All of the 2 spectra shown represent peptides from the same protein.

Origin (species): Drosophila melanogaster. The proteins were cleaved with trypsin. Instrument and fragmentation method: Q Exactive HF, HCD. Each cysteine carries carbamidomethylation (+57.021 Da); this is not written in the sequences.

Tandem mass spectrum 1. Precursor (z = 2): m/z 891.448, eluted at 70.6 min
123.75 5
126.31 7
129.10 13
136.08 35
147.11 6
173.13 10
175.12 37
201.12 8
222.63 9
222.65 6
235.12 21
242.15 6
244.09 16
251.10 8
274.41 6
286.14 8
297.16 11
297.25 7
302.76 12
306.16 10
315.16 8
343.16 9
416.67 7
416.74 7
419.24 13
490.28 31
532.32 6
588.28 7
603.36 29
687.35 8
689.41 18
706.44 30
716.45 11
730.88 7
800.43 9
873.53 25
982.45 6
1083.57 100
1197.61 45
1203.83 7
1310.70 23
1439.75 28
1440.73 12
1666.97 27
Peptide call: ADGVELNPWLVYYSR (confidence 99%)
Identified fragments:
136.08 → imm. Y
175.12 → y1
244.09 → b3
251.10 → int(YS)
343.16 → b4
588.28 → y4
687.35 → y5
800.43 → y6
982.45 → b9
1083.57 → y8
1197.61 → y9
1310.70 → y10
1439.75 → y11

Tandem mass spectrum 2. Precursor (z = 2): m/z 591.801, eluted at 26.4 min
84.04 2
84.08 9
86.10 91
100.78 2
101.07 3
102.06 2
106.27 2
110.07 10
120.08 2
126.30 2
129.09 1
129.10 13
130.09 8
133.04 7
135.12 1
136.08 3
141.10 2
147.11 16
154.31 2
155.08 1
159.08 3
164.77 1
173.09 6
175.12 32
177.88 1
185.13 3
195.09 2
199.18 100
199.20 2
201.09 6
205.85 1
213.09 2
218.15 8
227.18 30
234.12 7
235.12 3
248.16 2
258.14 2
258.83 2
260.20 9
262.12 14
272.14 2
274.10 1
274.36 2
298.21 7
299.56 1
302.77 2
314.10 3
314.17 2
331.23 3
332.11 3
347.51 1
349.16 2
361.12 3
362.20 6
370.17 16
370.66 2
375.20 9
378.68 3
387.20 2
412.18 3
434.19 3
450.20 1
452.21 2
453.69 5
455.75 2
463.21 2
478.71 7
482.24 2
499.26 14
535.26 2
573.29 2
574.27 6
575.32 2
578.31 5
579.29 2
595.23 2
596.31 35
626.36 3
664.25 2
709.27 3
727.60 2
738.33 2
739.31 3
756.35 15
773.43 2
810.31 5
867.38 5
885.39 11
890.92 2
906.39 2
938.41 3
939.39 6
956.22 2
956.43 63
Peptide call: LIAECPHNTK (confidence 99%)
Identified fragments:
84.04 → imm. E-H2O
84.08 → imm. K-NH3
86.10 → imm. L/I
102.06 → imm. E
110.07 → imm. H
129.10 → y1-H2O
130.09 → y1-NH3
133.04 → imm. C(cam)
147.11 → y1
173.09 → int(AE-CO)
185.13 → int(IA)
199.18 → a2
201.09 → int(AE)
227.18 → b2
235.12 → int(PH)
248.16 → y2
298.21 → b3
314.17 → int(IAE)
349.16 → int(PHN)
361.12 → int(AEC)
362.20 → y3
378.68 → y6(2+)
434.19 → y7-H2O(2+)
478.71 → y8(2+)
482.24 → y4-NH3
499.26 → y4
535.26 → y9(2+)
578.31 → y5-H2O
579.29 → y5-NH3
596.31 → y5
738.33 → y6-H2O
756.35 → y6
867.38 → y7-H2O
885.39 → y7
938.41 → y8-H2O
939.39 → y8-NH3
956.43 → y8

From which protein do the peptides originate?
ATP synthase subunit C lysine N-methyltransferase (mat1, Q9VDC8).

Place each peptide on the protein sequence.
ADGVELNPWLVYYSR (103-117), LIAECPHNTK (163-172).

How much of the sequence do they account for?
That is 25 of 204 residues, so 12%.